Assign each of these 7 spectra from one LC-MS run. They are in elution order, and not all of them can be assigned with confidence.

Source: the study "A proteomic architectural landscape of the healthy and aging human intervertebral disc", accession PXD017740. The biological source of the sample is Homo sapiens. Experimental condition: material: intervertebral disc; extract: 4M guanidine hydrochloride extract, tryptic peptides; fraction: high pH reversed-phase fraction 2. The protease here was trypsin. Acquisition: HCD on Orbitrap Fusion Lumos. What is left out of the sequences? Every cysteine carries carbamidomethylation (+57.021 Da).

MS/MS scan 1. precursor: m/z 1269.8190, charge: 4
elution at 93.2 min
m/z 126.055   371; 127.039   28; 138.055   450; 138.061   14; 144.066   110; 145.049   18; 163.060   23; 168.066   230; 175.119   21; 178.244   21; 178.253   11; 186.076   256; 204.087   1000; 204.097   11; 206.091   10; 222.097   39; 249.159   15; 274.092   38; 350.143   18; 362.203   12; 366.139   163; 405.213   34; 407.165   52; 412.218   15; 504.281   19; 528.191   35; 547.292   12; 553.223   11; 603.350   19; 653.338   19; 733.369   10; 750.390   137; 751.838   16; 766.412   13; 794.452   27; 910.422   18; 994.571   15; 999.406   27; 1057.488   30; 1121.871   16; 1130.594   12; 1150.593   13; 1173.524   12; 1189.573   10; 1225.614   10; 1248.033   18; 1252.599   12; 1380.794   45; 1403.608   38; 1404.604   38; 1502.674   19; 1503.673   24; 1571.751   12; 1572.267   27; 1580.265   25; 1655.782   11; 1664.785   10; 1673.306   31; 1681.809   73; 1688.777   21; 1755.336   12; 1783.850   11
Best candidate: YIQVVYLHNNNISVVGSSDFCPPGHNTK with an N-glycan of about 1915 Da, composition not settled, taking the precursor as the M+2 isotope peak [fairly confident]
Fragment assignments:
m/z 126.055   371 [?]; 127.039   28 [?]; 138.055   450 [oxonium HexNAc fragment]; 138.061   14 [?]; 144.066   110 [oxonium HexNAc fragment]; 145.049   18 [?]; 163.060   23 [?]; 168.066   230 [oxonium HexNAc-2H2O]; 175.119   21 [?]; 178.244   21 [?]; 178.253   11 [?]; 186.076   256 [oxonium HexNAc-H2O]; 204.087   1000 [oxonium HexNAc]; 204.097   11 [?]; 206.091   10 [?]; 222.097   39 [?]; 249.159   15 [a2]; 274.092   38 [?]; 350.143   18 [?]; 362.203   12 [y3]; 366.139   163 [oxonium HexHexNAc]; 405.213   34 [b3]; 407.165   52 [?]; 412.218   15 [?]; 504.281   19 [b4]; 528.191   35 [oxonium Hex2HexNAc]; 547.292   12 [?]; 553.223   11 [?]; 603.350   19 [b5]; 653.338   19 [y6]; 733.369   10 [y7-NH3]; 750.390   137 [y7]; 751.838   16 [y14^2+]; 766.412   13 [b6]; 794.452   27 [?]; 910.422   18 [y8]; 994.571   15 [?]; 999.406   27 [?]; 1057.488   30 [y9]; 1121.871   16 [?]; 1130.594   12 [b9]; 1150.593   13 [?]; 1173.524   12 [?]; 1189.573   10 [?]; 1225.614   10 [?]; 1248.033   18 [?]; 1252.599   12 [?]; 1380.794   45 [?]; 1403.608   38 [y13]; 1404.604   38 [y13 iso1]; 1502.674   19 [y14]; 1503.673   24 [y14 iso1]; 1571.751   12 [?]; 1572.267   27 [?]; 1580.265   25 [Y0^2+]; 1655.782   11 [?]; 1664.785   10 [?]; 1673.306   31 [?]; 1681.809   73 [Y1^2+]; 1688.777   21 [y16]; 1755.336   12 [?]; 1783.850   11 [y17-H2O]

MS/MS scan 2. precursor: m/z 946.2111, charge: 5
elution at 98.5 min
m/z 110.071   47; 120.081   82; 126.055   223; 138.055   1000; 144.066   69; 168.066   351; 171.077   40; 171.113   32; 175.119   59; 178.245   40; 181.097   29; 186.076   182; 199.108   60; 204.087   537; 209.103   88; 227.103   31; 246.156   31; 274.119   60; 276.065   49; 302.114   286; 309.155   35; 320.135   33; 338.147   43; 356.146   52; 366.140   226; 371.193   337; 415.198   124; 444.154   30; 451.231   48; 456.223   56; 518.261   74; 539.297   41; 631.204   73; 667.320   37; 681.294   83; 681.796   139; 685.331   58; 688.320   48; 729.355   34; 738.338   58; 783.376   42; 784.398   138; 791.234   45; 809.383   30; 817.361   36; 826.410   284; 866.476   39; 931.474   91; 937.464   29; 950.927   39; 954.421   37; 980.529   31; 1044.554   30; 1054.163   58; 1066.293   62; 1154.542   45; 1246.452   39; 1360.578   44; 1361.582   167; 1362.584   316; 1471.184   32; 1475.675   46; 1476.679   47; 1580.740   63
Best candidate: HAELSFVFLTDGVTGNDSLHESAHSMR, glycosylated (about 1769 Da of glycan, composition uncertain), taking the precursor as the M+1 isotope peak [fairly confident]
Fragment assignments:
m/z 110.071   47 [immonium H]; 120.081   82 [immonium F]; 126.055   223 [?]; 138.055   1000 [oxonium HexNAc fragment]; 144.066   69 [oxonium HexNAc fragment]; 168.066   351 [oxonium HexNAc-2H2O]; 171.077   40 [?]; 171.113   32 [?]; 175.119   59 [y1]; 178.245   40 [?]; 181.097   29 [?]; 186.076   182 [oxonium HexNAc-H2O]; 199.108   60 [?]; 204.087   537 [oxonium HexNAc]; 209.103   88 [b2]; 227.103   31 [?]; 246.156   31 [?]; 274.119   60 [?]; 276.065   49 [?]; 302.114   286 [?]; 309.155   35 [?]; 320.135   33 [b3-H2O]; 338.147   43 [b3]; 356.146   52 [?]; 366.140   226 [oxonium HexHexNAc]; 371.193   337 [?]; 415.198   124 [?]; 444.154   30 [?]; 451.231   48 [b4]; 456.223   56 [?]; 518.261   74 [?]; 539.297   41 [?]; 631.204   73 [?]; 667.320   37 [b6-H2O]; 681.294   83 [?]; 681.796   139 [?]; 685.331   58 [b6]; 688.320   48 [y6]; 729.355   34 [?]; 738.338   58 [Y4^5+]; 783.376   42 [?]; 784.398   138 [b7]; 791.234   45 [?]; 809.383   30 [?]; 817.361   36 [y7]; 826.410   284 [?]; 866.476   39 [?]; 931.474   91 [b8]; 937.464   29 [?]; 950.927   39 [?]; 954.421   37 [y8]; 980.529   31 [?]; 1044.554   30 [b9]; 1054.163   58 [Y1^3+]; 1066.293   62 [?]; 1154.542   45 [y10]; 1246.452   39 [?]; 1360.578   44 [?]; 1361.582   167 [?]; 1362.584   316 [?]; 1471.184   32 [?]; 1475.675   46 [?]; 1476.679   47 [?]; 1580.740   63 [Y1^2+]

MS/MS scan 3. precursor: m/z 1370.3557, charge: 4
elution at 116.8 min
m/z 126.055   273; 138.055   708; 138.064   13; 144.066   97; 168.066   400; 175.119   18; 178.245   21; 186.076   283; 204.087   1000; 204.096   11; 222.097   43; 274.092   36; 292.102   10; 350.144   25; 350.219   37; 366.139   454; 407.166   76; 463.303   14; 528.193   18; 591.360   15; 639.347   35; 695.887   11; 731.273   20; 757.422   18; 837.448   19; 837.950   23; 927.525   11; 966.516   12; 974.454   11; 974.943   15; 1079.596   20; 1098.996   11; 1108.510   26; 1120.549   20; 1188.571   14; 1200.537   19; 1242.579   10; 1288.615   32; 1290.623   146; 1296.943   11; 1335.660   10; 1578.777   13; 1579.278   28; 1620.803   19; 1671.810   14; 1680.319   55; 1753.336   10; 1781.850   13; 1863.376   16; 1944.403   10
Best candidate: VIHLQFNNIASITDDTFCKANDTSYIR with an N-glycan of about 2321 Da, composition not settled, taking the precursor as the M+1 isotope peak [fairly confident]
Fragment assignments:
m/z 126.055   273 [?]; 138.055   708 [oxonium HexNAc fragment]; 138.064   13 [?]; 144.066   97 [oxonium HexNAc fragment]; 168.066   400 [oxonium HexNAc-2H2O]; 175.119   18 [y1]; 178.245   21 [?]; 186.076   283 [oxonium HexNAc-H2O]; 204.087   1000 [oxonium HexNAc]; 204.096   11 [?]; 222.097   43 [?]; 274.092   36 [?]; 292.102   10 [?]; 350.144   25 [?]; 350.219   37 [b3]; 366.139   454 [oxonium HexHexNAc]; 407.166   76 [?]; 463.303   14 [b4]; 528.193   18 [oxonium Hex2HexNAc]; 591.360   15 [b5]; 639.347   35 [y5]; 695.887   11 [?]; 731.273   20 [?]; 757.422   18 [?]; 837.448   19 [?]; 837.950   23 [?]; 927.525   11 [?]; 966.516   12 [b8]; 974.454   11 [?]; 974.943   15 [?]; 1079.596   20 [b9]; 1098.996   11 [?]; 1108.510   26 [?]; 1120.549   20 [Y1^3+]; 1188.571   14 [?]; 1200.537   19 [?]; 1242.579   10 [?]; 1288.615   32 [?]; 1290.623   146 [?]; 1296.943   11 [?]; 1335.660   10 [?]; 1578.777   13 [Y0^2+]; 1579.278   28 [Y0^2+ iso1]; 1620.803   19 [?]; 1671.810   14 [?]; 1680.319   55 [Y1^2+]; 1753.336   10 [Y1+Fuc^2+]; 1781.850   13 [Y2^2+]; 1863.376   16 [?]; 1944.403   10 [?]

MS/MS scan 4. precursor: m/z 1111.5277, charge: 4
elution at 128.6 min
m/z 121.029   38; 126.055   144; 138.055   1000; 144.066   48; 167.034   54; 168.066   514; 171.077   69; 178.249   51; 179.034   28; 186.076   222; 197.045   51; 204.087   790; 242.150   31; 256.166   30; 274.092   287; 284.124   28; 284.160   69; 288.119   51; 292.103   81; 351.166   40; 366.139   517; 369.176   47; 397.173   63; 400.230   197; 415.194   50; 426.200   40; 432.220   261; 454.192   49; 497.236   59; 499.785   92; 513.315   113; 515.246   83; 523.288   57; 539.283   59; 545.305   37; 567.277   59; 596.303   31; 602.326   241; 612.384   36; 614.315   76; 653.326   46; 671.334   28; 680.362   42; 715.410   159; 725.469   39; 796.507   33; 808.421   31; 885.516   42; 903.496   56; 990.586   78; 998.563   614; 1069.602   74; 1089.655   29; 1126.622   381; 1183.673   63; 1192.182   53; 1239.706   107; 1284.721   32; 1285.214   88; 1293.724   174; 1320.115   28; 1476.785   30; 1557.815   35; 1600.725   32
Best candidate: QLINALQINNTAVGHALVLPAGR, glycosylated (about 2060 Da of glycan, composition uncertain) [fairly confident]
Fragment assignments:
m/z 121.029   38 [?]; 126.055   144 [?]; 138.055   1000 [oxonium HexNAc fragment]; 144.066   48 [oxonium HexNAc fragment]; 167.034   54 [?]; 168.066   514 [oxonium HexNAc-2H2O]; 171.077   69 [?]; 178.249   51 [?]; 179.034   28 [?]; 186.076   222 [oxonium HexNAc-H2O]; 197.045   51 [?]; 204.087   790 [oxonium HexNAc]; 242.150   31 [b2]; 256.166   30 [?]; 274.092   287 [oxonium NeuAc-H2O]; 284.124   28 [?]; 284.160   69 [?]; 288.119   51 [?]; 292.103   81 [oxonium NeuAc]; 351.166   40 [?]; 366.139   517 [oxonium HexHexNAc]; 369.176   47 [?]; 397.173   63 [?]; 400.230   197 [y4]; 415.194   50 [?]; 426.200   40 [?]; 432.220   261 [?]; 454.192   49 [?]; 497.236   59 [?]; 499.785   92 [?]; 513.315   113 [y5]; 515.246   83 [?]; 523.288   57 [b5-NH3]; 539.283   59 [?]; 545.305   37 [?]; 567.277   59 [?]; 596.303   31 [?]; 602.326   241 [?]; 612.384   36 [y6]; 614.315   76 [?]; 653.326   46 [?]; 671.334   28 [?]; 680.362   42 [?]; 715.410   159 [?]; 725.469   39 [y7]; 796.507   33 [y8]; 808.421   31 [?]; 885.516   42 [?]; 903.496   56 [?]; 990.586   78 [y10]; 998.563   614 [?]; 1069.602   74 [?]; 1089.655   29 [y11]; 1126.622   381 [?]; 1183.673   63 [?]; 1192.182   53 [Y0^2+]; 1239.706   107 [?]; 1284.721   32 [?]; 1285.214   88 [?]; 1293.724   174 [Y1^2+]; 1320.115   28 [?]; 1476.785   30 [?]; 1557.815   35 [?]; 1600.725   32 [?]

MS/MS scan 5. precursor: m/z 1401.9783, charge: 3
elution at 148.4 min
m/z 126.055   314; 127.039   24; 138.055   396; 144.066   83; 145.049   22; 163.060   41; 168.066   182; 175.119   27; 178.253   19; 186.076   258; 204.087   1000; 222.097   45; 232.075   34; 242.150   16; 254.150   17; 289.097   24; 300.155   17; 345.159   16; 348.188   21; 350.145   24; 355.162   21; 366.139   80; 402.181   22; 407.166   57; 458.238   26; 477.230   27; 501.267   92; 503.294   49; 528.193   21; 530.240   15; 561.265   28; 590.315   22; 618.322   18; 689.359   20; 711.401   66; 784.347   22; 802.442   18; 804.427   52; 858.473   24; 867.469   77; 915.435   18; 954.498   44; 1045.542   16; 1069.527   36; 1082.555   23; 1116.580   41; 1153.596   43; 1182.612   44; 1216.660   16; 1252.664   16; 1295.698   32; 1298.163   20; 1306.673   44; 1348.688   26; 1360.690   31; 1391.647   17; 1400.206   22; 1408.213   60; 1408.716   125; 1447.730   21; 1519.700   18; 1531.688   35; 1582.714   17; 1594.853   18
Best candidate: AFENVTDLQWLILDHNLLENSK, glycosylated (about 1591 Da of glycan, composition uncertain), taking the precursor as the M+1 isotope peak [fairly confident]
Fragment assignments:
m/z 126.055   314 [?]; 127.039   24 [?]; 138.055   396 [oxonium HexNAc fragment]; 144.066   83 [oxonium HexNAc fragment]; 145.049   22 [?]; 163.060   41 [?]; 168.066   182 [oxonium HexNAc-2H2O]; 175.119   27 [?]; 178.253   19 [?]; 186.076   258 [oxonium HexNAc-H2O]; 204.087   1000 [oxonium HexNAc]; 222.097   45 [?]; 232.075   34 [?]; 242.150   16 [int LQ]; 254.150   17 [?]; 289.097   24 [?]; 300.155   17 [?]; 345.159   16 [?]; 348.188   21 [y3]; 350.145   24 [?]; 355.162   21 [?]; 366.139   80 [oxonium HexHexNAc]; 402.181   22 [?]; 407.166   57 [?]; 458.238   26 [?]; 477.230   27 [y4]; 501.267   92 [?]; 503.294   49 [?]; 528.193   21 [oxonium Hex2HexNAc]; 530.240   15 [?]; 561.265   28 [b5]; 590.315   22 [y5]; 618.322   18 [?]; 689.359   20 [?]; 711.401   66 [?]; 784.347   22 [?]; 802.442   18 [?]; 804.427   52 [?]; 858.473   24 [?]; 867.469   77 [?]; 915.435   18 [?]; 954.498   44 [y8]; 1045.542   16 [?]; 1069.527   36 [y9]; 1082.555   23 [?]; 1116.580   41 [?]; 1153.596   43 [?]; 1182.612   44 [y10]; 1216.660   16 [?]; 1252.664   16 [?]; 1295.698   32 [y11]; 1298.163   20 [?]; 1306.673   44 [Y0^2+]; 1348.688   26 [?]; 1360.690   31 [?]; 1391.647   17 [?]; 1400.206   22 [?]; 1408.213   60 [Y1^2+]; 1408.716   125 [Y1^2+ iso1]; 1447.730   21 [?]; 1519.700   18 [?]; 1531.688   35 [?]; 1582.714   17 [?]; 1594.853   18 [y13]

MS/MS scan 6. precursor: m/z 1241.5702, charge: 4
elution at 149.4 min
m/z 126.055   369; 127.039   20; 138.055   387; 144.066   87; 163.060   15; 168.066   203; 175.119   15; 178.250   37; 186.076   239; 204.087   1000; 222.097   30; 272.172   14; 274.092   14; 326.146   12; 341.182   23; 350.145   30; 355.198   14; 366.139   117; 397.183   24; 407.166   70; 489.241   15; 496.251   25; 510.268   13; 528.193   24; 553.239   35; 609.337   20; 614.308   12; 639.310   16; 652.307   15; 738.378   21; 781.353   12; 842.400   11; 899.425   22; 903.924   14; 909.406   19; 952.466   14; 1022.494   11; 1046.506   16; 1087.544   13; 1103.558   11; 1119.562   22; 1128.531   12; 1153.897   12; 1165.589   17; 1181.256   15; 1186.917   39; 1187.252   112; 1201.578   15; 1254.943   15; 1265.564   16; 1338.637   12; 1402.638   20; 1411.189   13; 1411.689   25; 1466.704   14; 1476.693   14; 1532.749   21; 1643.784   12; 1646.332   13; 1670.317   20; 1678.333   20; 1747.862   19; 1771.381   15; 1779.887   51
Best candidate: VPNNALEGLENLTALYLQHNEIQEVGSSM(ox)R with an N-glycan of about 1607 Da, composition not settled, taking the precursor as the M+1 isotope peak [fairly confident]
Fragment assignments:
m/z 126.055   369 [?]; 127.039   20 [?]; 138.055   387 [oxonium HexNAc fragment]; 144.066   87 [oxonium HexNAc fragment]; 163.060   15 [?]; 168.066   203 [oxonium HexNAc-2H2O]; 175.119   15 [y1]; 178.250   37 [?]; 186.076   239 [oxonium HexNAc-H2O]; 204.087   1000 [oxonium HexNAc]; 222.097   30 [?]; 272.172   14 [?]; 274.092   14 [?]; 326.146   12 [int PNN]; 341.182   23 [?]; 350.145   30 [?]; 355.198   14 [?]; 366.139   117 [oxonium HexHexNAc]; 397.183   24 [int PNNA]; 407.166   70 [?]; 489.241   15 [y5-CH4SO]; 496.251   25 [b5]; 510.268   13 [int PNNAL]; 528.193   24 [oxonium Hex2HexNAc]; 553.239   35 [y5]; 609.337   20 [b6]; 614.308   12 [?]; 639.310   16 [int PNNALE]; 652.307   15 [y6]; 738.378   21 [b7]; 781.353   12 [y7]; 842.400   11 [?]; 899.425   22 [?]; 903.924   14 [y15^2+]; 909.406   19 [y8]; 952.466   14 [?]; 1022.494   11 [y9]; 1046.506   16 [y18^2+]; 1087.544   13 [y10-CH4SO]; 1103.558   11 [?]; 1119.562   22 [?]; 1128.531   12 [?]; 1153.897   12 [?]; 1165.589   17 [?]; 1181.256   15 [?]; 1186.917   39 [Y1^3+]; 1187.252   112 [Y1^3+ iso1]; 1201.578   15 [y11-CH4SO]; 1254.943   15 [?]; 1265.564   16 [y11]; 1338.637   12 [y12-CH4SO]; 1402.638   20 [y12]; 1411.189   13 [?]; 1411.689   25 [?]; 1466.704   14 [y13-CH4SO]; 1476.693   14 [?]; 1532.749   21 [?]; 1643.784   12 [y14]; 1646.332   13 [?]; 1670.317   20 [?]; 1678.333   20 [Y0^2+]; 1747.862   19 [?]; 1771.381   15 [?]; 1779.887   51 [Y1^2+]

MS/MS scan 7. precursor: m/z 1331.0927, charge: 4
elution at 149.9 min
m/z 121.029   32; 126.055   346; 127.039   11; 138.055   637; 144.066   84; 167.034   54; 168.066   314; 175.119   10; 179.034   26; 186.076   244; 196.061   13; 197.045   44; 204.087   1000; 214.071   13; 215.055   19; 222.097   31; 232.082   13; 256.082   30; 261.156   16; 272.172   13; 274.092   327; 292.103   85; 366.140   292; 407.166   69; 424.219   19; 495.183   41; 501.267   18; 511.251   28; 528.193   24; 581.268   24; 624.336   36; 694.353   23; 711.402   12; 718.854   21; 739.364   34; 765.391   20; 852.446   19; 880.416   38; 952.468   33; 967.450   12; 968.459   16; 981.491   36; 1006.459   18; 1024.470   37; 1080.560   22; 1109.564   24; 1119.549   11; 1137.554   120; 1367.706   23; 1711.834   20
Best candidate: no reliable match